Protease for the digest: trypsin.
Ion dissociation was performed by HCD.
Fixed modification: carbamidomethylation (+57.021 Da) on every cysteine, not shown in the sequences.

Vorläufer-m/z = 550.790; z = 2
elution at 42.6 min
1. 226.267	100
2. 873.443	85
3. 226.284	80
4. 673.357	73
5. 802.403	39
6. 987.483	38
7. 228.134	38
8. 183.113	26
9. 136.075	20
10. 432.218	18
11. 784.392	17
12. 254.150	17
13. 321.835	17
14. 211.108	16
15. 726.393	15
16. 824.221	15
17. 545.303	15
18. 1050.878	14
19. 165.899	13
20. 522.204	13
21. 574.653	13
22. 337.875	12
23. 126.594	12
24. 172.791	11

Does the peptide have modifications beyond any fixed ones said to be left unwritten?
None to report.

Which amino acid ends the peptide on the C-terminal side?
Arginine, R.

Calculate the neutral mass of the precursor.
By the relation M = (m/z − 1.00728) × 2, M is 1099.565 Da.

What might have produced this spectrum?
LNAEQLEQR, probability 99%

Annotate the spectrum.
| m/z | ion |
|---|---|
| 432.218 | y3 |
| 545.303 | y4 |
| 673.357 | y5 |
| 802.403 | y6 |
| 873.443 | y7 |
| 987.483 | y8 |
| 228.134 | b2 |
| 784.392 | y6-H2O |
| 211.108 | b2-NH3 |